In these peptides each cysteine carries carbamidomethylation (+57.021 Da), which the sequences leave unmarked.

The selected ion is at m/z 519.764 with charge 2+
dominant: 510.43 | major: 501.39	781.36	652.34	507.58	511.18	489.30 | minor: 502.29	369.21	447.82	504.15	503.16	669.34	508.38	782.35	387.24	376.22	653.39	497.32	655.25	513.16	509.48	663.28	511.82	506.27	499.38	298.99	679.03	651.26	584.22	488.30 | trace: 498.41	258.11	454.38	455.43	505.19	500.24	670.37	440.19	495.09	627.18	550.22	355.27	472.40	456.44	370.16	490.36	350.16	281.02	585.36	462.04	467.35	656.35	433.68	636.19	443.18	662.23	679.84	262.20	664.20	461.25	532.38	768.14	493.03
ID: SGIEYLNSR - 0.99
Calculated monoisotopic mass: 1037.5142 Da
Matched intensity: 41%
Cleavages seen: 6 of 8
Species: Ceratopteris richardii
Observed mass: 1037.513 Da
Residues the ladder does not order: S1-G2, S8-R9
Ions assigned: 258.11 -> b3, 262.20 -> y2, 369.21 -> b4-H2O, 370.16 -> b4-H2O isotope, 376.22 -> y3, 387.24 -> b4, 447.82 -> y7(2+), 489.30 -> y4, 490.36 -> y4 isotope, 510.43 -> parent-H2O(2+), 550.22 -> b5, 652.34 -> y5, 653.39 -> y5 isotope, 663.28 -> b6, 664.20 -> b6 isotope, 781.36 -> y6, 782.35 -> y6 isotope

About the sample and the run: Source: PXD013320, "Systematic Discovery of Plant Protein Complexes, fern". The specimen is from Ceratopteris richardii. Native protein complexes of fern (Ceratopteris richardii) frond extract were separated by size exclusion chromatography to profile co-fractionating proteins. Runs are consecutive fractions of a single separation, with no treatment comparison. The proteins underwent trypsin digestion. For these measurements the instrument was Orbitrap Fusion. Fragment m/z values are accurate only to about 0.5.